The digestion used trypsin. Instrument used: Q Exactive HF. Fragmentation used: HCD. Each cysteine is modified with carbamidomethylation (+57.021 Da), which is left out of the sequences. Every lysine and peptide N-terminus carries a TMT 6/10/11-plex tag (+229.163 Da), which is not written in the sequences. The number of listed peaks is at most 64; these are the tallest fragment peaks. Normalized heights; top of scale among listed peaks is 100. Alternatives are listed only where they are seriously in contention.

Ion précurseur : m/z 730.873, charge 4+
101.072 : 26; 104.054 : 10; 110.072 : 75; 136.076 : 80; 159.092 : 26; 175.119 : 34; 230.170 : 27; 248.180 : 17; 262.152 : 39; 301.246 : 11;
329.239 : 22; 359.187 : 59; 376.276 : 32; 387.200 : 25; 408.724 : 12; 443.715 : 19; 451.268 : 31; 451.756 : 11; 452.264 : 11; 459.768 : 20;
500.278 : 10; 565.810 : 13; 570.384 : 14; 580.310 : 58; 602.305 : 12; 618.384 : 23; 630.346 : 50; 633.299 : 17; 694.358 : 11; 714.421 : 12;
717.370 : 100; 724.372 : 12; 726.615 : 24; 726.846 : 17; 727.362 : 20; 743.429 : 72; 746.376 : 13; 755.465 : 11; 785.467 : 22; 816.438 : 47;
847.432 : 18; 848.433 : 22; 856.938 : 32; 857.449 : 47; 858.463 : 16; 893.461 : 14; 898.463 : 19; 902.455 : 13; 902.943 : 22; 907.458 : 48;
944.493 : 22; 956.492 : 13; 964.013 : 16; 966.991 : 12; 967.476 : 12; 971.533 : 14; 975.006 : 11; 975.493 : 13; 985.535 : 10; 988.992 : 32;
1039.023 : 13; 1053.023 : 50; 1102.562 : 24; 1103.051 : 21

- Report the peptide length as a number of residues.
  It has 21 residues.

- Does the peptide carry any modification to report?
  No, nothing to report.

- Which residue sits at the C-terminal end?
  Arginine, symbol R.

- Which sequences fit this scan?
  VWDLNMENRPVETYQVHEYLR (confident, 99%)

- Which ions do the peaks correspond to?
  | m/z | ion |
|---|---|
| 101.07 | Q immonium |
| 104.05 | M immonium |
| 110.07 | H immonium |
| 136.08 | Y immonium |
| 159.09 | W immonium |
| 175.12 | y1 |
| 230.17 | intact tag |
| 301.25 | a1 |
| 329.24 | b1 |
| 359.19 | y5^2 |
| 408.72 | y6^2 |
| 451.27 | y3 |
| 580.31 | y4 |
| 630.35 | b3 |
| 694.36 | b9^2 |
| 717.37 | y5 |
| 726.62 | prec-NH3^4 |
| 743.43 | b4 |
| 816.44 | y6 |
| 856.94 | b12^2 |
| 893.46 | y14-H2O^2 |
| 898.46 | b13-H2O^2 |
| 902.46 | y14^2 |
| 907.46 | b13^2 |
| 944.49 | y7 |
| 966.99 | y15^2 |
| 988.99 | b14^2 |
| 1053.02 | b15^2 |
| 1102.56 | b16^2 |